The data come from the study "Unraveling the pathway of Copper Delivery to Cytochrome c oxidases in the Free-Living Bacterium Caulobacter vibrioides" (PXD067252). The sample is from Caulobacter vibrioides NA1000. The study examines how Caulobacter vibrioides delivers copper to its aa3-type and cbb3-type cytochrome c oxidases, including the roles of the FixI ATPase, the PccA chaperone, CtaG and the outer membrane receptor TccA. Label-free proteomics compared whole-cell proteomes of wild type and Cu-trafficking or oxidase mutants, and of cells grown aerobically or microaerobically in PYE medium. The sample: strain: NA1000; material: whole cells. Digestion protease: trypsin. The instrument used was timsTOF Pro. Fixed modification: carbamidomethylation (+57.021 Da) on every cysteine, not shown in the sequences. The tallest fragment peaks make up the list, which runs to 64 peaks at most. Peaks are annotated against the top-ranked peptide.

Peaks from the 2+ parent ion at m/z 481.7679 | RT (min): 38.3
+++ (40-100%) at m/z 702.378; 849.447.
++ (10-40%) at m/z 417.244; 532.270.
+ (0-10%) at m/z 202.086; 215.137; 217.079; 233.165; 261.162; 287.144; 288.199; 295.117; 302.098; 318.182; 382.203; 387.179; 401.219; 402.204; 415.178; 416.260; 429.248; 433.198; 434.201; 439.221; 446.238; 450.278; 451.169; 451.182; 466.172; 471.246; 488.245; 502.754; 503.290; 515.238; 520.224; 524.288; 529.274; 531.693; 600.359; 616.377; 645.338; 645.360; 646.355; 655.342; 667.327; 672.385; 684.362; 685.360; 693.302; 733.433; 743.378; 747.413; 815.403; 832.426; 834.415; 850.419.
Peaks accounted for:
ion	m/z
y(2) +IR	288.199
y(3) +E	417.244
y(4) +D	532.270
y(5) +I	645.360
y(6) +G	702.378
y(7) +F	849.447
b(2) +IF	261.162
b(3) +G	318.182
y(4)-NH3	515.238
y(6)-H2O	684.362
y(6)-NH3	685.360
y(7)-NH3	832.426
a(2)	233.165
internal IDEI	471.246
Leading candidate: IFGIDEIR
Confidence: confident, 99%
Modifications: none; Elemental formula: C44H71N11O13; Theoretical neutral mass: 961.5233 Da; Precursor mass error: -2.1 ppm; Matched intensity: 77%; Bond coverage: 6 of 7; Neutral mass: 961.521 Da; Specificity: one end was not made by the enzyme; Residues whose order the peaks leave open: I7-R8